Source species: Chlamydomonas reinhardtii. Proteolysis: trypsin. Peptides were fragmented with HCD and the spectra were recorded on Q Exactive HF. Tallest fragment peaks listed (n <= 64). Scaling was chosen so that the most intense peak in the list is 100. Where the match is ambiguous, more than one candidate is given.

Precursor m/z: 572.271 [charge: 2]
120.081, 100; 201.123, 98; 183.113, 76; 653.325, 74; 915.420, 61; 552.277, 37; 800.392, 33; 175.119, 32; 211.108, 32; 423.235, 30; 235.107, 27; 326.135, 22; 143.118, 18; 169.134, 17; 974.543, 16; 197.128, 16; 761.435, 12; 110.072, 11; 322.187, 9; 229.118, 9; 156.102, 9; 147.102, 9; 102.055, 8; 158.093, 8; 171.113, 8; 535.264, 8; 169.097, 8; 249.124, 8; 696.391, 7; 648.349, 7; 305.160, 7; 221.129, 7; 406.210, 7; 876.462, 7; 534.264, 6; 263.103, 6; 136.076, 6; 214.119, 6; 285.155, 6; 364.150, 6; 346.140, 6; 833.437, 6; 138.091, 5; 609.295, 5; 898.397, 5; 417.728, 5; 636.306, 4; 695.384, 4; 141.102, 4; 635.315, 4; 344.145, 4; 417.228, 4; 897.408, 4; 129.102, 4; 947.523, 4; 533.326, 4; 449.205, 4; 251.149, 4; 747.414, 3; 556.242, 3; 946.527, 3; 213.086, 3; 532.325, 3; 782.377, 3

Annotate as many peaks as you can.
y1 = 175.119, y2 = 322.187, y3 = 423.235, y4 = 552.277, y5 = 653.325, y6 = 800.392, y7 = 915.420, b2 = 229.118, b3 = 344.145, y1-NH3 = 158.093, y2-NH3 = 305.160, y3-NH3 = 406.210, y4-H2O = 534.264, y5-H2O = 635.315, y6-H2O = 782.377, y7-H2O = 897.408, y7-NH3 = 898.397, y7-H2O^2 = 449.205, b2-H2O = 211.108, b3-H2O = 326.135, a1 = 102.055, a2 = 201.123, internal FT-CO = 221.129, internal DF-CO = 235.107, internal FT = 249.124, internal DF = 263.103, internal DFT-H2O = 346.140, internal DFT = 364.150, Imm-F = 120.081

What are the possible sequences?
EVDFTETFR (99%)

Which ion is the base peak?
The peak at m/z 120.081 is the ion Imm-F, which here means the immonium ion of phenylalanine.

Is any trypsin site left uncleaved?
The peptide contains none.

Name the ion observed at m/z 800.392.
The peak at m/z 800.392 is the ion y6, which here means the last 6 residues (FTETFR), charge 1+.